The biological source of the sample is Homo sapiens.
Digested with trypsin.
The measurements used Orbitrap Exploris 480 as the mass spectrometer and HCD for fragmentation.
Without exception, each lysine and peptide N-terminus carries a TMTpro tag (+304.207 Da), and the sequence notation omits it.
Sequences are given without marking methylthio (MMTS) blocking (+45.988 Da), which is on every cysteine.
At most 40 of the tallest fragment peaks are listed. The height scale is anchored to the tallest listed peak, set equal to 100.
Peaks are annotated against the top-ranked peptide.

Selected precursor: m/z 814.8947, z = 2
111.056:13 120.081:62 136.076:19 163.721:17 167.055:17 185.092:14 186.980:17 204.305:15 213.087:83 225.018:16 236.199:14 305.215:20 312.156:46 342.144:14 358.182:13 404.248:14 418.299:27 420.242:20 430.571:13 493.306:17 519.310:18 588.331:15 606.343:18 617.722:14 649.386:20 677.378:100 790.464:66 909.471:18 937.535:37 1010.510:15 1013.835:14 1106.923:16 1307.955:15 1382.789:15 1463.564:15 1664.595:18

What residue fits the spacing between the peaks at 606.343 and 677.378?
The gap equals 71.035 and corresponds to alanine (A), which has a residue mass of 71.037.

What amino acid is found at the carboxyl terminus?
Cysteine, i.e. C.

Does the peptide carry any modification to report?
No, nothing to report.

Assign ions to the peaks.
| m/z | ion |
|---|---|
| 120.081 | immonium F |
| 305.215 | whole tag |
| 312.156 | internal-PDV |
| 420.242 | b1 |
| 519.310 | b2 |
| 588.331 | b3-18 |
| 606.343 | b3 |
| 649.386 | a4 |
| 677.378 | b4 |
| 790.464 | b5 |
| 937.535 | b6 |

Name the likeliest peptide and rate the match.
#1 DVSALFPDVVNC (near certain, 99%)

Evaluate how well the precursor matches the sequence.
The calculated m/z equals 814.9028; accordingly, the error equals -9.9 ppm.

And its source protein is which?
AP-1 complex subunit beta-1 (AP1B1, Q10567), residues 46 to 57.

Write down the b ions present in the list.
b1, b2, b3, b4, b5 and b6.